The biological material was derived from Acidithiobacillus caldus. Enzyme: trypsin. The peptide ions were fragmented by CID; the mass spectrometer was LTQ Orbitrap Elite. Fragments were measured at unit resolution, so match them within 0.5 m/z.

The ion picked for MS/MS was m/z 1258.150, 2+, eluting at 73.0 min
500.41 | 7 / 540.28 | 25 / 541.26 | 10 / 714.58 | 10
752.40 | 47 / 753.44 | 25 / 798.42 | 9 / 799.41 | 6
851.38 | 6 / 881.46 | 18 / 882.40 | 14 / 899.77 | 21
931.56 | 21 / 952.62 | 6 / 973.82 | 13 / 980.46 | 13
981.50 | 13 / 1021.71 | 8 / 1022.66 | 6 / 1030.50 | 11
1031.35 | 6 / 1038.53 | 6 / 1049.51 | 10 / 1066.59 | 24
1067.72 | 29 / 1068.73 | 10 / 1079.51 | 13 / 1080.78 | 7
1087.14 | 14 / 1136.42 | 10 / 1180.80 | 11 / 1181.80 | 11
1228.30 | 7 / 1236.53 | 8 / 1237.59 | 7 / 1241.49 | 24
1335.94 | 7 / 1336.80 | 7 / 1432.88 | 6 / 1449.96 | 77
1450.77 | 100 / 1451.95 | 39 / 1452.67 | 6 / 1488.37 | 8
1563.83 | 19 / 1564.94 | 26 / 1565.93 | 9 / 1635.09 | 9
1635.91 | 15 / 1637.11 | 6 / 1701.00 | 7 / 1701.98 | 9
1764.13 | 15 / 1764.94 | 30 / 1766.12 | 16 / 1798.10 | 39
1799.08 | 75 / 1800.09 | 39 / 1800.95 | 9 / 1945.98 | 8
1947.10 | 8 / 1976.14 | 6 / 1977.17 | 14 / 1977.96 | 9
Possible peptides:
- MLVINFPHNPTATVVEPDFFAR, probability 0.99
PTMs: none
Calculated mass: 2514.2730 Da
Share of listed intensity explained: 41%
Stretches of unproven order: M1-L2, V3-I4, N5-F6, P10-A12, P17-D18, F19-R22
What each peak is:
540.28 → y4+
541.26 → y4+ iso1
752.40 → y6+
753.44 → y6+ iso1
798.42 → b7-NH3+
799.41 → b7-NH3+ iso1
851.38 → y15++
881.46 → y7+
899.77 → y16++
952.62 → b8+
980.46 → y8+
1030.50 → y18++
1038.53 → a9+
1049.51 → b9-NH3+
1066.59 → b9+
1079.51 → y9+
1136.42 → y20++
1180.80 → y10+
1432.88 → y13-NH3+
1449.96 → y13+
1563.83 → y14+
1635.09 → b15+
1701.00 → y15+
1764.13 → b16+
1798.10 → y16+
1976.14 → b18+